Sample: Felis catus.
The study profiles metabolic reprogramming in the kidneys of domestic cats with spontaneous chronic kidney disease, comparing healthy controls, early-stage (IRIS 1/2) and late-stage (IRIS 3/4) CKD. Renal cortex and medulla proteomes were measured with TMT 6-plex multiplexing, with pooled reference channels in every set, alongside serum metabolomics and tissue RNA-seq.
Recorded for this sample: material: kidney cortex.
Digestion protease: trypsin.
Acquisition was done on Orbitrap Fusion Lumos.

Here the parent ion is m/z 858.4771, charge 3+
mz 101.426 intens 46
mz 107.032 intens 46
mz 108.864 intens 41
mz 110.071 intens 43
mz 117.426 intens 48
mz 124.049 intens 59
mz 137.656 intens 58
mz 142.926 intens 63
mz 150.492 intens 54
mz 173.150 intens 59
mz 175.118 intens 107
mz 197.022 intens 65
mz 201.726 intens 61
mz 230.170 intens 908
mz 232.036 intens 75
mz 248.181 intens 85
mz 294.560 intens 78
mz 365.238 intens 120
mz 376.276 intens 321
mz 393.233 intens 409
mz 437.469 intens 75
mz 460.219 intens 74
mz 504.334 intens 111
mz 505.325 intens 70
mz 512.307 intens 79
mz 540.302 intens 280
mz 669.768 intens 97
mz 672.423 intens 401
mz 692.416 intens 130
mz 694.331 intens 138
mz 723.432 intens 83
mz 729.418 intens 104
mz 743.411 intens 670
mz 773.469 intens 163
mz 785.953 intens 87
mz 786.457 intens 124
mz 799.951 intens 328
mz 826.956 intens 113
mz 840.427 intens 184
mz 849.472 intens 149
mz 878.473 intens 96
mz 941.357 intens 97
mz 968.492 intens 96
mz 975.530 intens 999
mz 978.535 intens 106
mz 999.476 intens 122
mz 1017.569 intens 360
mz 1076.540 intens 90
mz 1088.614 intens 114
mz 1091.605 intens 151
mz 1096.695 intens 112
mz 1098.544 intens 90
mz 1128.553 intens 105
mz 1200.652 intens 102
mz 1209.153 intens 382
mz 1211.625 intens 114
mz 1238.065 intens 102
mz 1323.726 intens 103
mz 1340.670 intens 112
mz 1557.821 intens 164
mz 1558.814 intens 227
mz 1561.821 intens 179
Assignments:
376.276,y1 +K(tmt)
504.334,y2 +Q
692.416,y4 +ST
878.473,y6 +GE
975.530,y7 +P
1088.614,y8 +I
723.432,y9 2+ +K(tmt)
1017.569,y14 2+
393.233,b1 +(tmt)-Y
540.302,b2 +F
1128.553,b7
743.411,b8 2+ +K(tmt)
799.951,b9 2+ +I
365.238,a1
512.307,a2
460.219,int. PQYA
230.170,cleaved tag
Top candidate: (tmt)-YFPQYAEK(tmt)IPGESTQK(tmt) - 99%
Modified residues: a TMT 6/10/11-plex tag on the N-terminus, a TMT 6/10/11-plex tag on K8 and a TMT 6/10/11-plex tag on K16
Formula: C111[13C]12H188N23[15N]3O33
Calculated mass: 2572.4146 Da
Explained intensity: 51%
Cleavages seen: 9 of 15
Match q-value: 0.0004
Organism: Felis catus
Precursor neutral mass: 2572.409 Da